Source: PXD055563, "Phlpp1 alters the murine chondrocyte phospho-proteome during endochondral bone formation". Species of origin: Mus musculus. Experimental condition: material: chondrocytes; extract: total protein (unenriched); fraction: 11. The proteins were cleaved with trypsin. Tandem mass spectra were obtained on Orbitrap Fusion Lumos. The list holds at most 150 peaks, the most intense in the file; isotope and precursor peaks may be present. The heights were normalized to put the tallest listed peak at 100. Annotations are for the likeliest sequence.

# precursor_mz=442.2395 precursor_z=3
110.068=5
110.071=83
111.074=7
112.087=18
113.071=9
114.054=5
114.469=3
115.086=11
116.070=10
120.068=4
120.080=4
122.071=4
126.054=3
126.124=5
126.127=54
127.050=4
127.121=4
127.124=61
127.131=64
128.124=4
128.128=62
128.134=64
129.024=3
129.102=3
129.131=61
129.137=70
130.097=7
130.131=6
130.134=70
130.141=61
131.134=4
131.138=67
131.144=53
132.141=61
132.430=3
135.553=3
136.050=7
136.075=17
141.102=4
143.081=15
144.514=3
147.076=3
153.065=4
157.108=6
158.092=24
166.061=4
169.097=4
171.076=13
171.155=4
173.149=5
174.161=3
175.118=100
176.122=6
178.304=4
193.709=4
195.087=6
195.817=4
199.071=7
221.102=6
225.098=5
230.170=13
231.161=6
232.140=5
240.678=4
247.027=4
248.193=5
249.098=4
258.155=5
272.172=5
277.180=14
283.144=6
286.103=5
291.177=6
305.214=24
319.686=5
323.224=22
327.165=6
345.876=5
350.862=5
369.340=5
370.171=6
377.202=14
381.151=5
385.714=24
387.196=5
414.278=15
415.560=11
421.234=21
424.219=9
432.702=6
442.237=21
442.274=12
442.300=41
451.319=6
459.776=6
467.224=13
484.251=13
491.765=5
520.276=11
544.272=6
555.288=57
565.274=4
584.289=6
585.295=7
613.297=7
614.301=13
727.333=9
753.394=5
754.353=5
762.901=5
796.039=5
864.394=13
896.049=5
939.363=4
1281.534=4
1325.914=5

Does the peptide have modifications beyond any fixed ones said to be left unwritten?
Yes, the peptide has a TMTpro tag on the N-terminus.

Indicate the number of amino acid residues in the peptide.
The peptide is 9 residues long.

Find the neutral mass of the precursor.
The value is 1323.697 Da, the product of (m/z − 1.00728) and 3.

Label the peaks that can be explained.
y1 +R 175.12, y3 +PD 387.20, y4 +P 484.25, y5 +A 555.29, y7 +GD 727.33, y8 +H 864.39, y8++ 432.70, b1++ +(tmtpro)-R 231.16, b4++ +HGD 385.71, b5++ +A 421.23, y1-H2O 157.11, y1-NH3 158.09, y3-NH3 370.17, y4-NH3 467.22, b2-NH3++ 291.18, b3-NH3++ 319.69, b4-NH3 753.39, b4-NH3++ 377.20, p+++ 442.24, AP-CO internal 141.10, AP internal 169.10, HG internal 195.09, HGDA internal 381.15, H immonium 110.07, R-NH3 immonium 112.09, whole tag 305.21, reporter ion 126.12, reporter ion 126.13, reporter ion 127.12, reporter ion 127.12, reporter ion 127.13, reporter ion 128.12, reporter ion 128.13, reporter ion 128.13, reporter ion 129.13, reporter ion 129.14, reporter ion 130.13, reporter ion 130.13, reporter ion 130.14, reporter ion 131.13, reporter ion 131.14, reporter ion 131.14, reporter ion 132.14, H immonium M+1 111.07, y1 M+1 176.12

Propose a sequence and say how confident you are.
(tmtpro)-RHGDAPPDR (prob. 0.99)

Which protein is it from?
RNA polymerase II-associated protein 1 (Rpap1, Q80TE0), residues 39 to 47.

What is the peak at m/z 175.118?
The annotation at m/z 175.118 is y1, which stands for the last residue (R), charge 1+.

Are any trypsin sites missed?
The number of missed sites is 1: after R1.